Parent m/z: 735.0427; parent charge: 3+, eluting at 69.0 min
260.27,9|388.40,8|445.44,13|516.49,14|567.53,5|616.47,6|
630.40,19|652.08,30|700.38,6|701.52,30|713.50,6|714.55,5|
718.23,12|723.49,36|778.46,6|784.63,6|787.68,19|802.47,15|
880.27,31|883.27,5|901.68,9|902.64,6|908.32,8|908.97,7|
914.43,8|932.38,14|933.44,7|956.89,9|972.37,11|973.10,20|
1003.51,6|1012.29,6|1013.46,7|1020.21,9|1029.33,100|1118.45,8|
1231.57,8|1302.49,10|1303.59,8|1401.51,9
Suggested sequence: SGETEDVTIADIAVATNAGQIK
ID confidence: secure
Mods: none
Chemical formula: C92H155N25O37
Precursor mass error: +2.1 ppm
Share of listed intensity explained: 82%
Bonds covered: 13 of 21
Observed mass: 2202.106 Da
Order not shown by the fragments: S1-V7, T8-I9, A15-T16
Peak labels: 260.27 -> y2, 388.40 -> y3, 445.44 -> y4, 516.49 -> y5, 616.47 -> b12^2, 630.40 -> y6, 652.08 -> b13^2, 700.38 -> b7-H2O, 701.52 -> b14^2, 713.50 -> y7-H2O, 718.23 -> b7, 778.46 -> b16-H2O^2, 787.68 -> b16^2, 802.47 -> y8, 880.27 -> b18^2, 901.68 -> y9, 902.64 -> y9 13C, 908.32 -> b19^2, 914.43 -> b9-H2O, 932.38 -> b9, 933.44 -> b9 13C, 956.89 -> y19-H2O^2 or y19-NH3^2, 972.37 -> y10 or b20^2, 1003.51 -> b10, 1020.21 -> b21-H2O^2, 1029.33 -> b21^2, 1118.45 -> b11, 1231.57 -> b12, 1302.49 -> b13, 1303.59 -> b13 13C, 1401.51 -> b14

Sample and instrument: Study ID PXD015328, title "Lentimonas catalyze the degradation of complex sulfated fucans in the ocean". Conditions of this sample: organism: Lentimonas sp; material: cells; extract: soluble proteins, in-gel tryptic digest. Proteolytic enzyme: trypsin. Mass spectrometer LTQ Orbitrap, fragmentation CID. Fragment tolerance: 0.5 m/z.